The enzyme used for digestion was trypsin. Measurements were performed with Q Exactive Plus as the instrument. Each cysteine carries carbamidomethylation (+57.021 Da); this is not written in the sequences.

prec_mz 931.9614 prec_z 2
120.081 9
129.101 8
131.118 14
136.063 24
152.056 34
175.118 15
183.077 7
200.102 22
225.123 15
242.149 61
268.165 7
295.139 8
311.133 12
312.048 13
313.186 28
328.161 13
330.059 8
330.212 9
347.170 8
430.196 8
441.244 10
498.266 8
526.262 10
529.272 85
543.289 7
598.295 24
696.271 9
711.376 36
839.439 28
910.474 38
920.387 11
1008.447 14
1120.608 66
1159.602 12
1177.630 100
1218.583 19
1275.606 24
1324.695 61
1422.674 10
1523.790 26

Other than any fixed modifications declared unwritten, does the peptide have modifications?
Yes, the peptide is modified: phosphorylation on S12.

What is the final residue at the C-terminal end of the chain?
R = arginine.

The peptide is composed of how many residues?
It has 16 residues.

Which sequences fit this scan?
  IQAQFGPLAQLS[Phospho]PQER, confident

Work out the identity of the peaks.
m/z 120.081: imm(F)
m/z 175.118: y1
m/z 200.102: QA internal
m/z 225.123: b2-NH3
m/z 242.149: b2
m/z 268.165: GPL internal
m/z 313.186: b3
m/z 328.161: QAQ internal
m/z 347.170: AQF internal
m/z 441.244: b4
m/z 529.272: y4
m/z 598.295: y5-H3PO4
m/z 696.271: y5
m/z 711.376: y6-H3PO4
m/z 839.439: y7-H3PO4
m/z 910.474: y8-H3PO4
m/z 920.387: y7-NH3
m/z 1008.447: y8
m/z 1120.608: y10-H3PO4
m/z 1177.630: y11-H3PO4
m/z 1218.583: y10
m/z 1275.606: y11
m/z 1324.695: y12-H3PO4
m/z 1422.674: y12
m/z 1523.790: y14-H3PO4

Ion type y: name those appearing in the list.
y1, y4, y5, y8, y10, y11 and y12.